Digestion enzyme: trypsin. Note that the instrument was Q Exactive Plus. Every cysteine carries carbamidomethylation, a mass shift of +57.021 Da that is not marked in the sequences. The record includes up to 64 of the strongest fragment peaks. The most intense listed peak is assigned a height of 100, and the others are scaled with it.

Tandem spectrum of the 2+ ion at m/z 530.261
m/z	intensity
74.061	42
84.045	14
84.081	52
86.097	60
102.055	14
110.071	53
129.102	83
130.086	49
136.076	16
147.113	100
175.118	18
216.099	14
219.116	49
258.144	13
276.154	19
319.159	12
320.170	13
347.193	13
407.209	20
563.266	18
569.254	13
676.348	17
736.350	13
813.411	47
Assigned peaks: 74.061 is Imm-T, 84.045 is Imm-E-H2O, 84.081 is Imm-K-NH3, 86.097 is Imm-L/I, 102.055 is Imm-E, 110.071 is Imm-H, 129.102 is y1-H2O, 130.086 is y1-NH3, 147.113 is y1, 219.116 is a2, 258.144 is y2-H2O, 276.154 is y2, 320.170 is b3-CH4SO, 347.193 is y3, 407.209 is y7++, 563.266 is y5, 676.348 is y6, 813.411 is y7
Peptide: M[Oxidation]VHLTDAEK
P(correct): 0.99
Alternatives: -
Formula: C44H74N12O16S
Backbone bonds with an ion: 6 of 8
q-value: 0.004
Precursor neutral mass: 1058.507 Da
Order taken from the database: M1-V2, T5-D6